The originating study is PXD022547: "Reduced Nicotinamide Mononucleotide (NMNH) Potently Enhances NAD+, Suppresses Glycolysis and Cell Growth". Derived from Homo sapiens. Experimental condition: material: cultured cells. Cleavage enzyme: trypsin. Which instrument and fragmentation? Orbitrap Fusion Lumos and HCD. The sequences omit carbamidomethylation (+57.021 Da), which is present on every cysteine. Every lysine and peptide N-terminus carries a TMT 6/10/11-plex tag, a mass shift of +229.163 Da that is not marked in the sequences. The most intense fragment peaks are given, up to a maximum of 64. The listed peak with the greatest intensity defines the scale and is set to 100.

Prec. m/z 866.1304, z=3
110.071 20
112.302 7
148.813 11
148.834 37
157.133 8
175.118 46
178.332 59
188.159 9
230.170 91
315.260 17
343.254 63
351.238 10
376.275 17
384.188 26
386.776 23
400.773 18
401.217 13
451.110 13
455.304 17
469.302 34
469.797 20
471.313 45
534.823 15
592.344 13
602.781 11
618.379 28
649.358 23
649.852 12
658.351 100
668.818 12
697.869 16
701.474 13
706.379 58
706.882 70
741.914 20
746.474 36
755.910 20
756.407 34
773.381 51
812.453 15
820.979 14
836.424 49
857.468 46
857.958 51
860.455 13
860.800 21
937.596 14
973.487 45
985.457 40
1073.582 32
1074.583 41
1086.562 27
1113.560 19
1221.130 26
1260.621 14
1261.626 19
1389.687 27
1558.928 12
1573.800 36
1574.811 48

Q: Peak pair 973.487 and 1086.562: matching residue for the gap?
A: With a residue mass of 113.084, leucine or isoleucine (L/I) matches the gap of 113.075.

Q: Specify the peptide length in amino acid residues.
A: Residues: 19.

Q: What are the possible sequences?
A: KNVHMNDNVLHSAFEVGAR
Assignment confidence: confident

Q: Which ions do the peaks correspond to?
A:
m/z 175.118: y1
m/z 836.424: y8
m/z 973.487: y9
m/z 1086.562: y10
m/z 701.474: b2
m/z 351.238: b2++
m/z 400.773: b3++
m/z 937.596: b4
m/z 469.302: b4++
m/z 534.823: b5++
m/z 649.358: b7++
m/z 706.379: b8++
m/z 755.910: b9++
m/z 812.453: b10++
m/z 697.869: b8-NH3++
m/z 860.455: parent-NH3+++
m/z 110.071: immonium H
m/z 230.170: whole tag
m/z 706.882: b8++ isotope
m/z 756.407: b9++ isotope